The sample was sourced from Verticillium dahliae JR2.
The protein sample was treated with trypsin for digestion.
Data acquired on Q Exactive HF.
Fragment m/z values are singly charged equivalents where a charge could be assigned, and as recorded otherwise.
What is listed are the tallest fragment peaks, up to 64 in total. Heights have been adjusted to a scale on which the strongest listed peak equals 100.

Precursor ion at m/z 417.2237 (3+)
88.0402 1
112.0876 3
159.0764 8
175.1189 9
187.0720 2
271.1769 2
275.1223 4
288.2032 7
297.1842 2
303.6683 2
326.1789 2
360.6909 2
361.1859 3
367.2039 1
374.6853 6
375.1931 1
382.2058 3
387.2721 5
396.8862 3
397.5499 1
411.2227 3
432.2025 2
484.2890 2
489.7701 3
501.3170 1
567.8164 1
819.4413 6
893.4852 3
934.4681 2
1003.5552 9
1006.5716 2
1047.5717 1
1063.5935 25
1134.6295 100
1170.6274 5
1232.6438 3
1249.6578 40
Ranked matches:
1. DALPEAHEVLR - probable
PTMs: none; Calculated mass: 1248.6463 Da; Matched intensity: 75%; Bond coverage: 5 of 10; Order not fixed by the main ion series: L3-E8
Fragment annotation:
88.0402: a1
112.0876: imm. R-17
159.0764: a2
175.1189: y1
187.0720: b2
271.1769: y2-17
288.2032: y2
387.2721: y3
411.2227: p-18^3
432.2025: b8^2
567.8164: y10^2
1063.5935: y9
1134.6295: y10
1249.6578: p